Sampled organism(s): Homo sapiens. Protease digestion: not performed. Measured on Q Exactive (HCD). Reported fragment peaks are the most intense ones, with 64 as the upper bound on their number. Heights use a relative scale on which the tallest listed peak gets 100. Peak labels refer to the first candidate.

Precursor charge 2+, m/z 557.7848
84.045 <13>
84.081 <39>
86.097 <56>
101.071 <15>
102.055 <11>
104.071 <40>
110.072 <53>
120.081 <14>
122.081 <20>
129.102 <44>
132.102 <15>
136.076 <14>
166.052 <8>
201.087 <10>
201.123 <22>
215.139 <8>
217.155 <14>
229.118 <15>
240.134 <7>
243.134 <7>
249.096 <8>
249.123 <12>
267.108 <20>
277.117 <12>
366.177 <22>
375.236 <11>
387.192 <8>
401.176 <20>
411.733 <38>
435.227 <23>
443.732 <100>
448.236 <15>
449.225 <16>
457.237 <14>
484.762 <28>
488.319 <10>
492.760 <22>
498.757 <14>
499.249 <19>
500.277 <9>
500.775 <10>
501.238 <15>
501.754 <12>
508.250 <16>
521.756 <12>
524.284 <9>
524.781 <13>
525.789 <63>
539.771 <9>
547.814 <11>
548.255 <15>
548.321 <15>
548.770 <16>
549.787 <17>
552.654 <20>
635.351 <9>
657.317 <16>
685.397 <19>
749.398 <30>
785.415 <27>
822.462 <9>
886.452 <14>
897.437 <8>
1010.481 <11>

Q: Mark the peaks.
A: y1 +L = 132.102, y3 +SR = 375.236, y4 +I = 488.319, y5 +M(ox) = 635.351, y6 +N = 749.398, y7 +H = 886.452, y7^2+ = 443.732, y8^2+ +E = 508.250, b2 +VE = 229.118, b3 +H = 366.177, y6-64 = 685.397, y7-64 = 822.462, y7-64^2+ = 411.733, y8-18^2+ = 499.249, a2 = 201.123, prec-64^2+ = 525.789, imm. E-18 = 84.045, imm. L/I = 86.097, imm. E = 102.055, imm. H = 110.072

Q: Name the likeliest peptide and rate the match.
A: VEHNM(ox)ISRL, strong

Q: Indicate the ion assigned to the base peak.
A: m/z 443.732 is labelled y7^2+, which refers to the last 7 residues (HNMISRL), charge 2+.